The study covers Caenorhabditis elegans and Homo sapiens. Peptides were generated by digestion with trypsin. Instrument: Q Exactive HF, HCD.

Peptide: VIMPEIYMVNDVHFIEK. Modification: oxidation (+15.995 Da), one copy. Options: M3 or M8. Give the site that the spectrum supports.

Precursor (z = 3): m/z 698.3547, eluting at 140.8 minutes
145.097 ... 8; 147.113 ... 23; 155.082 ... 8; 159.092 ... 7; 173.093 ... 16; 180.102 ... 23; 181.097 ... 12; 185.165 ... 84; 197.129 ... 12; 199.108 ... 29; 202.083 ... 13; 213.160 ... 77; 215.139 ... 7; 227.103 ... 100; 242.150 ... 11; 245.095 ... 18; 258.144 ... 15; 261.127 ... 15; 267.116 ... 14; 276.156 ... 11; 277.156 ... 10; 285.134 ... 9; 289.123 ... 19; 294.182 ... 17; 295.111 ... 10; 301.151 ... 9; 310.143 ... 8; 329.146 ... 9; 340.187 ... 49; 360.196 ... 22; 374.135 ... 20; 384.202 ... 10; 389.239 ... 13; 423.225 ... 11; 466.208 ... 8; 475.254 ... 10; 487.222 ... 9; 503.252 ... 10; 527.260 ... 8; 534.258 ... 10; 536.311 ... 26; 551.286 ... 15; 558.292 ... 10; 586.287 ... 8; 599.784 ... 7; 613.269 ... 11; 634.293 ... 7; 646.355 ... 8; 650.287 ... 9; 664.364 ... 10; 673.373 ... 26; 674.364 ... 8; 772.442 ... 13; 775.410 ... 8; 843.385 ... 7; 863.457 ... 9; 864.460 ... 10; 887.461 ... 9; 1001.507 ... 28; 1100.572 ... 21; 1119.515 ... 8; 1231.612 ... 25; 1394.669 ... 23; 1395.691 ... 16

The modification lies on M3, hence VIM[Oxidation]PEIYMVNDVHFIEK. Ion(s) b3 at 360.196, y10 at 1231.612 and y11 at 1394.669: match for M3, no match for M8.

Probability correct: 99%
Annotation: [(147.113, "y1"), (185.165, "a2"), (213.160, "b2"), (258.144, "y2-H2O"), (276.156, "y2"), (329.146, "internal VND"), (340.187, "internal PEI"), (360.196, "b3"), (384.202, "internal VHF"), (389.239, "y3"), (466.208, "internal NDVH"), (487.222, "internal IM[Oxidation]PE"), (503.252, "internal PEIY"), (527.260, "internal HFIE"), (536.311, "y4"), (558.292, "a5"), (586.287, "b5"), (634.293, "internal PEIYM"), (673.373, "y5"), (772.442, "y6"), (887.461, "y7"), (1001.507, "y8"), (1100.572, "y9"), (1231.612, "y10"), (1394.669, "y11")]